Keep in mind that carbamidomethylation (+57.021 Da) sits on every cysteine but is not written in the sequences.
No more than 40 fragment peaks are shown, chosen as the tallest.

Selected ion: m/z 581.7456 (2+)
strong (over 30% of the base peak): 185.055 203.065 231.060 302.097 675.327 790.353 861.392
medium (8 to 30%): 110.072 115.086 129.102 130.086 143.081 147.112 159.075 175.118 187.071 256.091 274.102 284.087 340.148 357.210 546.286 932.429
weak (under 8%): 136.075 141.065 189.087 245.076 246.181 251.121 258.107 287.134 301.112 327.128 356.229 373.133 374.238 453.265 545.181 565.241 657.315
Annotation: y1 at 147.112 | y2 at 246.181 | y3 at 374.238 | y5 at 546.286 | y6 at 675.327 | y7 at 790.353 | y8 at 861.392 | y9 at 932.429 | b2 at 231.060 | b3 at 302.097 | b4 at 373.133 | y1-18 at 129.102 | y1-17 at 130.086 | y3-18 at 356.229 | y3-17 at 357.210 | y6-18 at 657.315 | b3-18 at 284.087 | a2 at 203.065 | a3 at 274.102 | int(AA-28) at 115.086 | int(AA) at 143.081 | int(DA-28) at 159.075 | int(DA) at 187.071 | int(DE) at 245.076 | int(DAA) at 258.107 | int(GDQ) at 301.112
Interpretation: DDAADEGDQVK
Confidence in the match: 99%
Mods: none | Theoretical neutral mass: 1161.4786 Da | Precursor mass error: -1.7 ppm | Share of listed intensity explained: 80% | Cleavages seen: 8 of 10 | Measured neutral mass: 1161.477 Da | Residues the ladder does not order: G7-D8

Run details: The protease here was trypsin. Note that the instrument was Q Exactive. The peak lists were processed by MaxQuant, which moves fragments of known charge to their 1+ m/z.